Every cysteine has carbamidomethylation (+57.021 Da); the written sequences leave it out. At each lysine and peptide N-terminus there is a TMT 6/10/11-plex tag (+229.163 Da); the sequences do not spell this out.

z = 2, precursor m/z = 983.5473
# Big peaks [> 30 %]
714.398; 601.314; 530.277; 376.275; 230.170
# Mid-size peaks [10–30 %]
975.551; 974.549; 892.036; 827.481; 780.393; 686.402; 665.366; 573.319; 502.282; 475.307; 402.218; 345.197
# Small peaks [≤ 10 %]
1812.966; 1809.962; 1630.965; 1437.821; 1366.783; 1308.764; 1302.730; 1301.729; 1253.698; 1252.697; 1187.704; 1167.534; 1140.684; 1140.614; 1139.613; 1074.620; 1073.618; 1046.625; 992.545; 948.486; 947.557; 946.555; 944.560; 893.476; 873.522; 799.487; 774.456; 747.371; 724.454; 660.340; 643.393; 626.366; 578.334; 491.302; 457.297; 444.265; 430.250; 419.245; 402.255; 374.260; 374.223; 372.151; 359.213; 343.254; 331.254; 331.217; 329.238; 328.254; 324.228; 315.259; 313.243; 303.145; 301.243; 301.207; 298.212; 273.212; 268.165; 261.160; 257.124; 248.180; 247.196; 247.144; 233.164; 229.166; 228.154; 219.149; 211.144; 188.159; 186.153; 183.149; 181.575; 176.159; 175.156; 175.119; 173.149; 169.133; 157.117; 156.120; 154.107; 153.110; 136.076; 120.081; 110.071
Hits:
1) DGQAIIFVIDSSDK	high
Modifications: only the fixed ones | Molecular formula: C82[13C]8H146N18[15N]2O28 | Calculated mass: 1965.0825 Da | Mass error: -1.2 ppm | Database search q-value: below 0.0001 | Taxon: Mus musculus
Annotated peaks: 120.081 [imm F]; 219.149 [internal-FV-CO]; 230.170 [intact tag]; 233.164 [internal-IF-CO]; 247.144 [internal-FV]; 257.124 [internal-GQA]; 261.160 [internal-IF]; 298.212 [internal-AII]; 345.197 [b1]; 374.223 [a2]; 376.275 [y1]; 402.218 [b2]; 491.302 [y2]; 502.282 [a3]; 530.277 [b3]; 573.319 [a4]; 578.334 [y3]; 601.314 [b4]; 665.366 [y4]; 686.402 [a5]; 714.398 [b5]; 780.393 [y5]; 799.487 [a6]; 827.481 [b6]; 893.476 [y6]; 946.555 [a7]; 947.557 [a7 13C]; 974.549 [b7]; 975.551 [b7 13C]; 992.545 [y7]; 1073.618 [b8]; 1074.620 [b8 13C]; 1139.613 [y8]; 1140.614 [y8 13C]; 1252.697 [y9]; 1301.729 [b10]

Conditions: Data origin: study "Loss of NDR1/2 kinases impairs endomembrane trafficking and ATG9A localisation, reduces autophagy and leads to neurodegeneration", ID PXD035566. Organism: Mus musculus. Digest: trypsin. Acquisition: HCD on Orbitrap Eclipse.